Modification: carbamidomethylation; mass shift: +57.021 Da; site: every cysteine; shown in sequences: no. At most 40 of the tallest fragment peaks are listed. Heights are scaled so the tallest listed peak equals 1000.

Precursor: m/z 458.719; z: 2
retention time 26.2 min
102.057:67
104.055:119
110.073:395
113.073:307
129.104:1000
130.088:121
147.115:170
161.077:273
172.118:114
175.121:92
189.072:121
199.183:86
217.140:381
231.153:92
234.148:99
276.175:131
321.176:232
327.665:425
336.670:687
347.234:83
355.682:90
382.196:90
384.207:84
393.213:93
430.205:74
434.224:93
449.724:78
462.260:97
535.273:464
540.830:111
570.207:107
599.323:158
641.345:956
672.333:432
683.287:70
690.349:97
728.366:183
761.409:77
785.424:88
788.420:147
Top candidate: GMEHDLSK, very high, 99%
Mods: none
Backbone bonds with an ion: 7 of 7
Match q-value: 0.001
Protein match: Flavocytochrome c (RAK27_07835, A0AAW9K2B2)
Species: Carnobacterium maltaromaticum
Measured neutral mass: 915.423 Da
Specificity: one end was not made by the enzyme
Interpreted peaks: 102.057 imm. E | 104.055 imm. M | 110.073 imm. H | 129.104 y1-H2O | 130.088 y1-NH3 | 147.115 y1 | 161.077 a2 | 189.072 b2 | 234.148 y2 | 347.234 y3 | 355.682 y6-H2O^2 | 430.205 y7^2 | 462.260 y4 | 570.207 b5 | 599.323 y5 | 683.287 b6 | 728.366 y6

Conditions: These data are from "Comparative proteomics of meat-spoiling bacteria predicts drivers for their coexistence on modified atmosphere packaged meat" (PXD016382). Conditions of this sample: material: bacterial cells; medium: meat simulation medium; time: exponential growth phase. Enzyme used for proteolysis: trypsin. How were the spectra acquired? On Q Exactive HF-X, using HCD.